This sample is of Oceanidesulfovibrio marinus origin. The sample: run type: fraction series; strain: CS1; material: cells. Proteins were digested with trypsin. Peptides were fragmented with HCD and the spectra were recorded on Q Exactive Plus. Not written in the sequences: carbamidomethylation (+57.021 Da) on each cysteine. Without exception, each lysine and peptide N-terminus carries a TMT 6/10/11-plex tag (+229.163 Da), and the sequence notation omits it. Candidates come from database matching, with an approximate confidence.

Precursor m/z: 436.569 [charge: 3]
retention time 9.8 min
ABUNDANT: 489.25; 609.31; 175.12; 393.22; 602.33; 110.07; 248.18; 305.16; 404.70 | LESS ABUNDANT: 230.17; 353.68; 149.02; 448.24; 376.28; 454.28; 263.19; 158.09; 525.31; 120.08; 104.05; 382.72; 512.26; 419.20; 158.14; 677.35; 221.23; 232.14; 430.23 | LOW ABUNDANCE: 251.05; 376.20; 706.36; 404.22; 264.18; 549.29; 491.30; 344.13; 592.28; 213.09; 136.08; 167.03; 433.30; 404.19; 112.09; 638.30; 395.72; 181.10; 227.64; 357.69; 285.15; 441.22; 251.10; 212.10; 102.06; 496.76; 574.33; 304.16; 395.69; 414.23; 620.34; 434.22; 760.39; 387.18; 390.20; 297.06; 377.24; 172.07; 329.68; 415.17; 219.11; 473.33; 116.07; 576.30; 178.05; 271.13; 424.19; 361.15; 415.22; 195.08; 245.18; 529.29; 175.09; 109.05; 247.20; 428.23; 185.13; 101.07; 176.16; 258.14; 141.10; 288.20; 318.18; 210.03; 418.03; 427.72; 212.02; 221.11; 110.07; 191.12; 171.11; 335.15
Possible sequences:
- SGDLPPAHER - 0.99
PTMs: only the fixed ones
Theoretical neutral mass: 1306.6833 Da
Intensity explained: 43%
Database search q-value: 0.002
Measured neutral mass: 1306.685 Da
Residues whose order the peaks leave open: S1-D3
Peaks accounted for: 102.06: immonium E; 110.07: immonium H; 112.09: immonium R-NH3; 158.09: y1-NH3; 175.12: y1; 221.11: y3^2; 230.17: tag ion; 304.16: y2; 305.16: y5^2; 353.68: y6^2; 424.19: y3-NH3; 441.22: y3; 489.25: b3; 512.26: y4; 592.28: y5-NH3; 602.33: b4; 609.31: y5; 706.36: y6